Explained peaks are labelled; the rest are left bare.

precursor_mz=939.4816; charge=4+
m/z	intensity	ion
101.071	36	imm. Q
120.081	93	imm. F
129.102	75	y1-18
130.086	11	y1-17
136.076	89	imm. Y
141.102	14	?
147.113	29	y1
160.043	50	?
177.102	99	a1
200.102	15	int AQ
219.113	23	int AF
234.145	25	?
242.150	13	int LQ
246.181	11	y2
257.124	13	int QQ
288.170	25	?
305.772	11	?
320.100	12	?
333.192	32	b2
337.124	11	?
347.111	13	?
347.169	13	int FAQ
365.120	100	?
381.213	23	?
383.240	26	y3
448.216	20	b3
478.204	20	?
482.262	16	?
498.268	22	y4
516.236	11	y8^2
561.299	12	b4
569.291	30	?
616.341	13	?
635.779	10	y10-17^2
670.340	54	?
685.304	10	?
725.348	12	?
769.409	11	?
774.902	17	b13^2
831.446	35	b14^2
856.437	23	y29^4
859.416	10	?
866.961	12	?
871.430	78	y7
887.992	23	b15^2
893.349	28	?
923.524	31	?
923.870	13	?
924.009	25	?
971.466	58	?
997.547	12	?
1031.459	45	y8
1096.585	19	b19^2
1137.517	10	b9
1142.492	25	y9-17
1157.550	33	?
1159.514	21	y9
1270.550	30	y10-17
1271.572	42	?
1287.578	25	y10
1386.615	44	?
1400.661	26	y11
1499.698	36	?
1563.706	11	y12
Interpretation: [+57.0215]-FKDLGEENFKALVLIAFAQYLQQC[+57.0215]PFEDHVK, 45%; alternatively FK[+57.0215]DLGEENFKALVLIAFAQYLQQC[+57.0215]PFEDHVK, 25%
Too few site-determining ions to place the modification firmly.
Precursor neutral mass: 3753.897 Da

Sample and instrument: The specimen is from Homo sapiens. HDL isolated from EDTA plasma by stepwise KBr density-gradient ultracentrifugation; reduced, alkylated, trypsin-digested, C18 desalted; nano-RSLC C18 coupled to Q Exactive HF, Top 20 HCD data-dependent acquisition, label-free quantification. Recorded for this sample: material: HDL from plasma; clinical group: hemodialysis, non-diabetic. The peptides come from proteins digested with trypsin.